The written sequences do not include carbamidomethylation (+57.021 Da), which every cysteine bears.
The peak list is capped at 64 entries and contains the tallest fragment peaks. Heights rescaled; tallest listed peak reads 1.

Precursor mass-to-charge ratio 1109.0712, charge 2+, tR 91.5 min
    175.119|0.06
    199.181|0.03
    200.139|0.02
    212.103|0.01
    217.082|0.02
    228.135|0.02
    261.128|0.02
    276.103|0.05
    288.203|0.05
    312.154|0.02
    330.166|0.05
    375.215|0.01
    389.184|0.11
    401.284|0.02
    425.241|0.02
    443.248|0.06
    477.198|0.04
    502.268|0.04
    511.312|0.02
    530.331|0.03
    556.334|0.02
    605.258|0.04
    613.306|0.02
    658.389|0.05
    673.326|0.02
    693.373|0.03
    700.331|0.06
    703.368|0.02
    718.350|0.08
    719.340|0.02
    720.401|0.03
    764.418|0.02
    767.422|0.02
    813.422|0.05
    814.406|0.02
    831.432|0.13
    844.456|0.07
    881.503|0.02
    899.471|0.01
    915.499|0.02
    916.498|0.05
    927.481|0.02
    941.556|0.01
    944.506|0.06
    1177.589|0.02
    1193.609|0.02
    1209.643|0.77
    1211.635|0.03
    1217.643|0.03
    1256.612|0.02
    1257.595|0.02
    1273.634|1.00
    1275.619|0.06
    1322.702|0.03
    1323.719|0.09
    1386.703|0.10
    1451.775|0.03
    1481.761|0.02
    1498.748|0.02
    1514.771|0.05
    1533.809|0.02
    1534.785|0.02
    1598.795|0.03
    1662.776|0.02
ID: LLSELM[Oxidation]QIPNM[Oxidation]AWQEIIR
How sure: 0.99
Other possibilities: none
Mods: oxidation on M6 and oxidation on M11 | Explained intensity: 57% | Bonds covered: 12 of 17 | From protein: Importin N-terminal domain-containing protein (SMACR_02502, A0A8S8ZG42) | Location: 651-668 | Precursor neutral mass: 2216.128 Da | Residues the ladder does not order: L1-E4, P9-M11
Assigned peaks:
- 175.119: y1+
- 199.181: a2+
- 212.103: internal PN
- 217.082: internal SE
- 261.128: internal LM[Oxidation]
- 276.103: internal M[Oxidation]Q
- 288.203: y2+
- 312.154: internal LSE-H2O
- 330.166: internal LSE
- 389.184: internal LM[Oxidation]Q
- 401.284: y3+
- 425.241: b4-H2O+
- 443.248: b4+
- 477.198: internal SELM[Oxidation]
- 502.268: internal LM[Oxidation]QI
- 530.331: y4+
- 556.334: b5+
- 658.389: y5+
- 703.368: b6+
- 813.422: b7-H2O+
- 814.406: b7-NH3+
- 831.432: b7+
- 844.456: y6+
- 915.499: y7+
- 927.481: b8-NH3+
- 944.506: b8+
- 1256.612: y10-NH3+
- 1273.634: y10+
- 1386.703: y11+
- 1514.771: y12+

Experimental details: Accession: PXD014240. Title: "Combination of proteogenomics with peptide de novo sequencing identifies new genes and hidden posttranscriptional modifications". The sample was sourced from Sordaria macrospora. The sample: strain: R19027 (wild type); genotype: wild type; genome: PRJNA391581; material: mycelium; time: 7 days; medium: BMM liquid medium; method: trypsin digestion, pH 8. Digestion: trypsin.